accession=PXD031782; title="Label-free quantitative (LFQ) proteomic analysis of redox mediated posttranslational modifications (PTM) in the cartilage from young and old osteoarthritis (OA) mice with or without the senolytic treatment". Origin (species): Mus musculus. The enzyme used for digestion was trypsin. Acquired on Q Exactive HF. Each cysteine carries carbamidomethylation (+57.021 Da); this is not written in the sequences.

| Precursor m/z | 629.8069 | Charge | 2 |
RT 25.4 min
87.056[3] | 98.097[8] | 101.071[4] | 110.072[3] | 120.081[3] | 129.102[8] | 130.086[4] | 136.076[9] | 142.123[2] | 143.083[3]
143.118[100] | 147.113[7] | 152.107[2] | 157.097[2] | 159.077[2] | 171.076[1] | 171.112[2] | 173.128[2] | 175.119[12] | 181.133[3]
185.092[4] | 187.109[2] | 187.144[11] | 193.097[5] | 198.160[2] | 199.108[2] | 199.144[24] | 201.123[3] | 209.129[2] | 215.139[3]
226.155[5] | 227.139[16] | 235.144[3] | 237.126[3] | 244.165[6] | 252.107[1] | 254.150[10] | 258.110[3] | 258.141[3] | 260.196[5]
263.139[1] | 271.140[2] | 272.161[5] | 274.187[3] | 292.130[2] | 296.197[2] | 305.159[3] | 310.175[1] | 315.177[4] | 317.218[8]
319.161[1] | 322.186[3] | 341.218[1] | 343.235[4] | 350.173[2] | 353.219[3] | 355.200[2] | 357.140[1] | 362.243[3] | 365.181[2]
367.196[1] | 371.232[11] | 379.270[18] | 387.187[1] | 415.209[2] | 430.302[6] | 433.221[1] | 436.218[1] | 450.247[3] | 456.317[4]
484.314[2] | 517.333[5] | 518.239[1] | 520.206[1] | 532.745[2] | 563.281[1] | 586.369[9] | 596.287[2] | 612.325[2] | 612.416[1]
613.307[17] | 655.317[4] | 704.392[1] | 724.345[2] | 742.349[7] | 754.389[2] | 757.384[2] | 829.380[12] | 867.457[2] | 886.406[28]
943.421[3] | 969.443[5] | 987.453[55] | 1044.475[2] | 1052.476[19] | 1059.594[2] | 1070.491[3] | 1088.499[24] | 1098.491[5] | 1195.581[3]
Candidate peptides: unassigned
Precursor neutral mass: 1257.599 Da